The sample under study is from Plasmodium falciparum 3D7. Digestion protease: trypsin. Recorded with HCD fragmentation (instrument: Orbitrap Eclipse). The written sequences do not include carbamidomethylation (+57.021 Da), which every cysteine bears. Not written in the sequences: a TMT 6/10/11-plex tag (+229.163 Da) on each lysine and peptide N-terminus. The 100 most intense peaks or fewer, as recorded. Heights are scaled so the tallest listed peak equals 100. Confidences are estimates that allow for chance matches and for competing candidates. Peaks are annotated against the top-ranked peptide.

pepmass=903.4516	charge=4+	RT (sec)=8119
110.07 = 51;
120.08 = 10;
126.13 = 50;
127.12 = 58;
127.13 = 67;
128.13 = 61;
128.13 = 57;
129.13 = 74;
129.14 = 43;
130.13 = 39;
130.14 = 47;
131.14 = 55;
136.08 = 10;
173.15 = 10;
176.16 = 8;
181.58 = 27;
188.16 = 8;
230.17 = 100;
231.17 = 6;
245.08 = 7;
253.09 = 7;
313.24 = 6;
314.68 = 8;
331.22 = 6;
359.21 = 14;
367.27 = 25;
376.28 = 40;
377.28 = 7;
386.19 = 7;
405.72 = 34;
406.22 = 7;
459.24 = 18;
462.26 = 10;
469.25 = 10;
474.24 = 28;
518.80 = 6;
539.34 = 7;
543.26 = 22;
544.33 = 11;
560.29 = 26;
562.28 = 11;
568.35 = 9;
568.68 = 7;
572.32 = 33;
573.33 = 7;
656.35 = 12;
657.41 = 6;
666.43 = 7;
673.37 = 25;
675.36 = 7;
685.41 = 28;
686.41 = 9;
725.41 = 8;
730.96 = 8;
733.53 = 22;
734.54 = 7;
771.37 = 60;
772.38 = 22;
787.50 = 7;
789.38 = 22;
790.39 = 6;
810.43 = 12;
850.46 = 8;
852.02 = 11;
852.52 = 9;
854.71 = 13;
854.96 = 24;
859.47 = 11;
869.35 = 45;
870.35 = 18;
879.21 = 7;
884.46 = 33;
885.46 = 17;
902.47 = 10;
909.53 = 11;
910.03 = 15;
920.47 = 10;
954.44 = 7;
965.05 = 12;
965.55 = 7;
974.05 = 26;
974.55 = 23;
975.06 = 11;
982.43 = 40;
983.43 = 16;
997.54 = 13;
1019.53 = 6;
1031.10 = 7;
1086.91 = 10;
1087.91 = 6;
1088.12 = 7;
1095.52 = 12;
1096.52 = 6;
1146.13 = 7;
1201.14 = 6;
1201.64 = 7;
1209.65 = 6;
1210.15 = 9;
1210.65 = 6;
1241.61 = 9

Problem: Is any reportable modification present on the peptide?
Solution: Yes. To be listed: phosphorylation on S3 and phosphorylation on S19.

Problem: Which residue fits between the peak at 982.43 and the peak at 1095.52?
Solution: The spacing comes out at 113.09. That corresponds to leucine or isoleucine (L/I), residue mass 113.08.

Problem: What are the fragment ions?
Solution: tag reporter 126.13, tag reporter 127.12, tag reporter 127.13, tag reporter 128.13, tag reporter 128.13, tag reporter 129.13, tag reporter 129.14, tag reporter 130.13, tag reporter 130.14, tag reporter 131.14, intact tag 230.17, intact tag isotope 231.17, a(1)+ 331.22, b(1)+ 359.21, y(2)++ 367.27, y(1)+ 376.28, y(1)+ isotope 377.28, b(2)+ 474.24, b(3)-H3PO4+ 543.26, internal-EKG 544.33, b(4)-H3PO4+ 656.35, internal-IEKG 657.41, y(6)-H3PO4++ 666.43, y(7)-H3PO4++ 730.96, y(2)+ 733.53, y(2)+ isotope 734.54, b(5)-H3PO4+ 771.37, b(5)-H3PO4+ isotope 772.38, y(8)-H3PO4++ 787.50, y(9)-H3PO4++ 852.02, y(9)-H3PO4++ isotope 852.52, b(5)+ 869.35, b(5)+ isotope 870.35, b(6)-H3PO4+ 884.46, b(6)-H3PO4+ isotope 885.46, y(10)-H3PO4++ 909.53, y(10)-H3PO4++ isotope 910.03, a(6)+ 954.44, y(11)-H3PO4++ 974.05, y(11)-H3PO4++ isotope 974.55, y(11)-H3PO4++ 2nd isotope 975.06, b(6)+ 982.43, b(6)+ isotope 983.43, b(7)-H3PO4+ 997.54, b(7)+ 1095.52, b(7)+ isotope 1096.52, y(15)-H3PO4++ 1209.65, y(15)-H3PO4++ isotope 1210.15, y(15)-H3PO4++ 2nd isotope 1210.65, b(9)-H3PO4+ 1241.61

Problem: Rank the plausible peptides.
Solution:
* EDS[Phospho]LDLIEDNIEDEIEKGS[Phospho]DKK | 99%

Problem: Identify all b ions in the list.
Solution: b1, b2, b5, b6 and b7.

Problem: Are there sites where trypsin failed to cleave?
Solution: Cleavage did not occur after K17 and K21; the total is 2.

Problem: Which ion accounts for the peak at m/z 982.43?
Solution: The peak at m/z 982.43 comes from b(6)+, that is, the first 6 residues (EDSLDL), charge 1+.

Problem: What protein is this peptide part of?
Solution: Pre-mRNA-splicing factor 18 (PF3D7_0922700, Q8I2S9), residues 144 to 165.